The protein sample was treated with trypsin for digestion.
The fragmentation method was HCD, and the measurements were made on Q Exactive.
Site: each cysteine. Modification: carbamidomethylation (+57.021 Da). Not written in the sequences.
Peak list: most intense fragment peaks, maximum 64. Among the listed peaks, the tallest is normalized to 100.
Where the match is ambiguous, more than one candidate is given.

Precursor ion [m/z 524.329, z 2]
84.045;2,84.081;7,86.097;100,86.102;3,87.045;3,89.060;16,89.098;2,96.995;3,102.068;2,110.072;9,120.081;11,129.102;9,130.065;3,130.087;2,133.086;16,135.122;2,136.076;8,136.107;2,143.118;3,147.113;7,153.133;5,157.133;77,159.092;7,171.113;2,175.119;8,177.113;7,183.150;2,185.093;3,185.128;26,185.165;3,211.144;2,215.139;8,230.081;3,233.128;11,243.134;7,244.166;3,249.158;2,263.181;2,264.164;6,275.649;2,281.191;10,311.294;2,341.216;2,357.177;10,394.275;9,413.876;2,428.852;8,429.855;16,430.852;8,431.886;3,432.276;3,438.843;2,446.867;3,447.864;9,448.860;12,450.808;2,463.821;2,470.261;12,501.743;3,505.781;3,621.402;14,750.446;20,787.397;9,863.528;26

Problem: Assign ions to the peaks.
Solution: {"y1 +K[Label:13C(6)]": 153.133, "y2 +Q": 281.191, "y3 +I": 394.275, "y5 +NL": 621.402, "y6 +E": 750.446, "y7 +I": 863.528, "b2 +AI": 185.128, "y1-H2O": 135.122, "y1-NH3": 136.107, "y2-H2O": 263.181, "y2-NH3": 264.164, "a2": 157.133, "int(IE-CO)": 215.139, "int(IE)": 243.134, "int(NLI)": 341.216, "int(IEN)": 357.177, "int(IIEN)": 470.261, "imm(E-H2O)": 84.045, "imm(L/I)": 86.097}

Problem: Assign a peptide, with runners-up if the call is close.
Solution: AIIENLIQK[Label:13C(6)], 0.99

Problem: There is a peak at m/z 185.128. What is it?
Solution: m/z 185.128 corresponds to b2, i.e. the first 2 residues (AI), charge 1+.

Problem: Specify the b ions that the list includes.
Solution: b2.

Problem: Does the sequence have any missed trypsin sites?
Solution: The peptide contains none.